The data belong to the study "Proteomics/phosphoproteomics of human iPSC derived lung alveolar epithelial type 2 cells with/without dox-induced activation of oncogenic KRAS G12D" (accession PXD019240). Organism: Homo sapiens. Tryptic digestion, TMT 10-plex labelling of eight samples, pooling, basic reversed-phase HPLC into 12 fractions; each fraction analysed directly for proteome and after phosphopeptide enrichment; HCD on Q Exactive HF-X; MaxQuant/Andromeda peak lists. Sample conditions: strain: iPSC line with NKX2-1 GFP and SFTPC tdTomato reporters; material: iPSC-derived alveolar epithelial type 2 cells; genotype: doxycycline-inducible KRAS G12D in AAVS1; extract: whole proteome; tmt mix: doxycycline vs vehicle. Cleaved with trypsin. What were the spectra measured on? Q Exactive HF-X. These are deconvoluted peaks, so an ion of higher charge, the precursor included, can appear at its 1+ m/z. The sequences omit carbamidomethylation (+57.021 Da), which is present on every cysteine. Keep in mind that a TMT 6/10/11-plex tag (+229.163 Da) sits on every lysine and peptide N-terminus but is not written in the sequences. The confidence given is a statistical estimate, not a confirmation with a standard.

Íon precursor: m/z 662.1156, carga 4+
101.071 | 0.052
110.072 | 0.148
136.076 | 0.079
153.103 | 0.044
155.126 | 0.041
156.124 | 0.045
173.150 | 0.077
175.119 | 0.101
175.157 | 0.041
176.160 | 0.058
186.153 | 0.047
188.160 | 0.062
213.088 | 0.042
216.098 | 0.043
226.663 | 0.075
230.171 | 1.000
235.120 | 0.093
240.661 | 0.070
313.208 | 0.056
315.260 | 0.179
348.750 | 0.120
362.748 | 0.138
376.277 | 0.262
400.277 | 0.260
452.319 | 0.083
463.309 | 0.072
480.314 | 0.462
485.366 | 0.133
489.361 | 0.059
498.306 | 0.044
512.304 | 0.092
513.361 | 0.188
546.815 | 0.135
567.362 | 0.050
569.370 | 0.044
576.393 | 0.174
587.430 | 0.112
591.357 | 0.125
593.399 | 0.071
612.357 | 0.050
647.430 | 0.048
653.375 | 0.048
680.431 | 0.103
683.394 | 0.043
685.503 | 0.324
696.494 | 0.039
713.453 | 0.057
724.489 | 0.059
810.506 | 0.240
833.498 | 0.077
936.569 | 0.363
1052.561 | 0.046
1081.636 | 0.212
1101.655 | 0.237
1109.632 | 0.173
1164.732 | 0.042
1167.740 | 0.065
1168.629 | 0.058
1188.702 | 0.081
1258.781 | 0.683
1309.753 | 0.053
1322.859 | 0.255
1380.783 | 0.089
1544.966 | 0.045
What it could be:
- IHISQEDNVANKQTLASYR (90%)
PTMs: only the fixed ones | Molecular formula: C109[13C]8H191N31[15N]2O36 | Calculated monoisotopic mass: 2644.4339 Da | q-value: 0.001 | Source protein: Bromodomain adjacent to zinc finger domain protein 1A (BAZ1A, Q9NRL2) | Observed mass: 2644.433 Da
Fragment ions:
y1 +R: 175.119
y9: 1309.753
y10 +A: 1380.783
b2 +IH: 480.314
b2^2+: 240.661
b3 +I: 593.399
b4 +S: 680.431
b7 +QED: 1052.561
a1: 315.260
a2: 452.319
immonium Q: 101.071
immonium H: 110.072
immonium Y: 136.076
whole tag: 230.171